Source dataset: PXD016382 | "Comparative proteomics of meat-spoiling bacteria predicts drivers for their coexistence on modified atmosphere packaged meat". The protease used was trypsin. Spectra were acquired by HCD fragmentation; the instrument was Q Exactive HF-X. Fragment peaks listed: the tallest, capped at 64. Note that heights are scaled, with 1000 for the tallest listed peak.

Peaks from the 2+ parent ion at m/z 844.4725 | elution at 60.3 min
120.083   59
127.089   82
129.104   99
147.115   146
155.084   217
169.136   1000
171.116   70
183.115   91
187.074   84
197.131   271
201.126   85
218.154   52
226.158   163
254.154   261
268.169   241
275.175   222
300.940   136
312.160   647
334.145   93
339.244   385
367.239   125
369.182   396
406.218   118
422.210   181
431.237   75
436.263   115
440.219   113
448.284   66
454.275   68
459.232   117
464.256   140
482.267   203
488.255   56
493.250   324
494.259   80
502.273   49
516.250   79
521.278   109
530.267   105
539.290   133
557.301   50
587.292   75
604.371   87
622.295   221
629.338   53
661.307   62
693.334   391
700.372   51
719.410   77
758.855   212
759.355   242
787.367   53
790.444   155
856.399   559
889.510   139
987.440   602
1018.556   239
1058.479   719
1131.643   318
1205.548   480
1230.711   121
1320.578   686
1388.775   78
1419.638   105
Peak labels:
m/z 147.115: y1+ +K
m/z 448.284: y4+ +TSL
m/z 604.371: y6+ +GV
m/z 719.410: y7+ +D
m/z 790.444: y8+ +A
m/z 889.510: y9+ +V
m/z 1018.556: y10+ +E
m/z 1131.643: y11+ +I
m/z 1230.711: y12+ +V
m/z 1388.775: y14+ +GT
m/z 187.074: b2+ +EG
m/z 557.301: b6+
m/z 129.104: y1-H2O+
m/z 440.219: b5-H2O+
m/z 539.290: b6-H2O+
Matches:
- EGIGTVIEVADGVTSLK, probable
PTMs: none
Elemental formula: C73H126N18O27
Theoretical neutral mass: 1686.9040 Da
Intensity explained: 15%
Bonds covered: 11 of 16
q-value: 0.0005
Precursor neutral mass: 1686.930 Da
Order taken from the database: E1-G2, G4-T5, G12-V13, T14-L16